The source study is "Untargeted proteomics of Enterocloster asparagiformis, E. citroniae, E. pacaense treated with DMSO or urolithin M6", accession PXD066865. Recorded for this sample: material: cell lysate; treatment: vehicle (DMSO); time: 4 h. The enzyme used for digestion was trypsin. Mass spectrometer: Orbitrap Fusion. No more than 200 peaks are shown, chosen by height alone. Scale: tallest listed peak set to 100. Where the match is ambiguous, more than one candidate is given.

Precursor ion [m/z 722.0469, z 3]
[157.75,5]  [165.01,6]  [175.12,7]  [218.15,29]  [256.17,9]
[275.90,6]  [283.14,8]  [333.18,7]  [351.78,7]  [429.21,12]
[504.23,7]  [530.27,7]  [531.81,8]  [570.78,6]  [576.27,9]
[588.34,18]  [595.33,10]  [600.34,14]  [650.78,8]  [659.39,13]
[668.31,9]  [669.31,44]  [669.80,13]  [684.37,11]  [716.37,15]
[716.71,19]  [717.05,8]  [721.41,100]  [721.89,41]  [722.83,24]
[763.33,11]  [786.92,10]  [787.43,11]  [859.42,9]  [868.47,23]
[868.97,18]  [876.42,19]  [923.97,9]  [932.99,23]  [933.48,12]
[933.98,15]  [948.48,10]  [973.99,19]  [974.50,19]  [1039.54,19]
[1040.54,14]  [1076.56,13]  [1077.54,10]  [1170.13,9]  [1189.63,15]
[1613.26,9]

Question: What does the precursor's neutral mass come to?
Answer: By the relation M = (m/z − 1.00728) × 3, M is 2163.119 Da.

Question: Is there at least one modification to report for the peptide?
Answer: No, none.

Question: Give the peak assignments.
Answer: y2+ = 218.15, b3-NH3+ = 283.14, y3+ = 333.18, b4+ = 429.21, y10-NH3++ = 530.27, y11++ = 595.33, parent-NH3+++ = 716.37, parent-NH3+++ iso1 = 716.71, b7+ = 763.33, y15++ = 786.92, y15++ iso1 = 787.43, y16++ = 868.47, y16++ iso1 = 868.97, b8+ = 876.42, y17-H2O++ = 923.97, y17++ = 932.99, y17++ iso1 = 933.48, y17++ iso2 = 933.98, b18++ = 973.99, b18++ iso1 = 974.50, y10+ = 1076.56, y11+ = 1189.63

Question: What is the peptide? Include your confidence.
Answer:
1. NGKEYGNLVLQDKTGTIDAK (prob. 0.99)

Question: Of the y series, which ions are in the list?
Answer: y2, y3, y10, y11, y15, y16 and y17.